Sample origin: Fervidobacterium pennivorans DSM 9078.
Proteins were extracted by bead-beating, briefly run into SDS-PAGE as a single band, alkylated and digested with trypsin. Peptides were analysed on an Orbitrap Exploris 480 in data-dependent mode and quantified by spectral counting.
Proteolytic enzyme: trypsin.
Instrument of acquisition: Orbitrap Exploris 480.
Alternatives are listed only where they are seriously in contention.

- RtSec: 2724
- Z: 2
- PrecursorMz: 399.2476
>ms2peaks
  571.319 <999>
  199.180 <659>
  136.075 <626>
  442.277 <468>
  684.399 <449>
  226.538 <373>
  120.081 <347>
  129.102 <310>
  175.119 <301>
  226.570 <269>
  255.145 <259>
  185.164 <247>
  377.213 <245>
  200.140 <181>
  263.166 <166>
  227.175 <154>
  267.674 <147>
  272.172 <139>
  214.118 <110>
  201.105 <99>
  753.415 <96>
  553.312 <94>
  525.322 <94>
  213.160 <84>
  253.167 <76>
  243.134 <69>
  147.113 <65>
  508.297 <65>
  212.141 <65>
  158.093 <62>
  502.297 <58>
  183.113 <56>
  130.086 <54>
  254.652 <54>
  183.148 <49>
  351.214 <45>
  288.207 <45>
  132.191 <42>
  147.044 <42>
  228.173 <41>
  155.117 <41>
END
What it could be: {"ILEGIPR": "99%"}
PTMs: none
Explained intensity: 47%
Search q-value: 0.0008
Protein match: UPF0597 protein Ferpe_1663 (Ferpe_1663, H9UDX8)
Location: 248-254
Peak identities:
175.119 → y1 +R
272.172 → y2 +P
442.277 → y4 +GI
571.319 → y5 +E
684.399 → y6 +L
227.175 → b2 +IL
158.093 → y1-17
255.145 → y2-17
553.312 → y5-18
199.180 → a2
243.134 → int(LE)